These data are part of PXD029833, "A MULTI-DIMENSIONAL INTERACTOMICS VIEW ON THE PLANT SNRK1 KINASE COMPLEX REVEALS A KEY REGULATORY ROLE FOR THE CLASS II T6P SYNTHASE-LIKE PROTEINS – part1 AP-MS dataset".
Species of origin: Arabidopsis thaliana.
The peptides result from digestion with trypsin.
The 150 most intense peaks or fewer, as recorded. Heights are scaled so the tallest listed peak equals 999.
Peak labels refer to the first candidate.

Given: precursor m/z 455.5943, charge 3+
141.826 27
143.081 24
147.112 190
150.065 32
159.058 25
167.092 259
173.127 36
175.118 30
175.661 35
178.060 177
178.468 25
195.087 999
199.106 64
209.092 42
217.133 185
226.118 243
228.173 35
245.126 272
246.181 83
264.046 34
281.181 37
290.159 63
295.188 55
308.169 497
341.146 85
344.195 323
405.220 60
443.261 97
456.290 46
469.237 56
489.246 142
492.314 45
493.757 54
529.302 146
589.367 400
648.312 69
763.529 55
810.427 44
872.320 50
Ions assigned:
147.112,y1+ +K
246.181,y2+ +V
173.127,y3++ +V
492.314,y4+ +F
589.367,y5+ +P
295.188,y5++
529.302,y9++
195.087,b2+ +GH
308.169,b3+ +L
405.220,b4+ +P
648.312,b6+ +EN
290.159,b3-H2O+
167.092,a2+
217.133,internal PF-CO
245.126,internal PF
341.146,internal PEN
344.195,internal PFV
443.261,internal PFVV
469.237,internal PENK
Possible identities:
* GHLPENKPFVVK (0.99)
Mods: none
Chemical formula: C64H101N17O16
Precursor mass error: -0.1 ppm
Explained intensity: 76%
Order taken from the database: G1-H2, E5-N6